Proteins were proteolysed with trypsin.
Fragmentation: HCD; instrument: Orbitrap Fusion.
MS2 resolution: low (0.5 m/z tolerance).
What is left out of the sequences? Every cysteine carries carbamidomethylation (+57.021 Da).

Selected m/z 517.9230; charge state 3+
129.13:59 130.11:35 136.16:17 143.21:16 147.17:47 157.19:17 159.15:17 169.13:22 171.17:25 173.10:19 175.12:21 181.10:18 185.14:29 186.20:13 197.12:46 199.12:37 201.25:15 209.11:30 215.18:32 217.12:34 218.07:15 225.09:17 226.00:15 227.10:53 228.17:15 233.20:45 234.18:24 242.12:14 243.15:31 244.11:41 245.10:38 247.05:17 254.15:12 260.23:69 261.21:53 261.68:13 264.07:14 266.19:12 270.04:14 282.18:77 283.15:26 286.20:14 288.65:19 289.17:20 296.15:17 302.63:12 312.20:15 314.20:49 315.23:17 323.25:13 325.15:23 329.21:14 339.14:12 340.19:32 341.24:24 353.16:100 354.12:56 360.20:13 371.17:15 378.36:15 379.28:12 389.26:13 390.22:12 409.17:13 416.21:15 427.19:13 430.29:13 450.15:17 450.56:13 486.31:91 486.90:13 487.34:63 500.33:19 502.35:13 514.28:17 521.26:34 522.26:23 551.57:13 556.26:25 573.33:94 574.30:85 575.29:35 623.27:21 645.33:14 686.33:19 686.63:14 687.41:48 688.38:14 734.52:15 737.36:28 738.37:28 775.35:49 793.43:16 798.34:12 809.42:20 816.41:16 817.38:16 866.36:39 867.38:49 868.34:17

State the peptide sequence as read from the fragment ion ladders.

Precursor m/z 517.9230 at 3+ works out to 1550.747 Da neutral mass.

Reading from the C-terminal end, the y series starts at water plus a proton (19.018):
y1 147.17: +128.15 = K/Q
y2 260.23: +113.06 = L/I
y3 389.26: +129.03 = E
y4 486.31: +97.05 = P
y5 573.33: +87.02 = S
y6 686.33: +113.00 = L/I
Whole peptide (MH+) minus the last y ion: 865.42 = a gap of unknown composition

b series from the N-terminal end, starting value H+ (1.007):
b ion 282.18: +281.17 = a gap of unknown composition
b ion 353.16: +70.98 = A
b ion 450.15: +96.99 = P
b ion 521.26: +71.11 = A
b ion 737.36: +216.10 = a gap that could be D + T, or E + S
b ion 866.36: +129.00 = E

So far the sequence reads [281.17 Da]APA[216.10 Da]ELSPEL(K/Q), with masses in place of the unread parts. L is written for L/I.

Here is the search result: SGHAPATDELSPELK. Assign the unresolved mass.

281.17: SGH, 281.112 by calculation
216.10: TD, 216.075 by calculation
Total: 1550.758 Da calculated, 1550.747 Da from the precursor.

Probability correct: 0.99
Annotation: y1-H2O = 129.13, y1 = 147.17, a3 = 254.15, y2 = 260.23, b3-H2O = 264.07, b3 = 282.18, b4 = 353.16, y3 = 389.26, b5 = 450.15, y4 = 486.31, b6 = 521.26, y5-NH3 = 556.26, y5 = 573.33, y6 = 686.33, b8 = 737.36, b9 = 866.36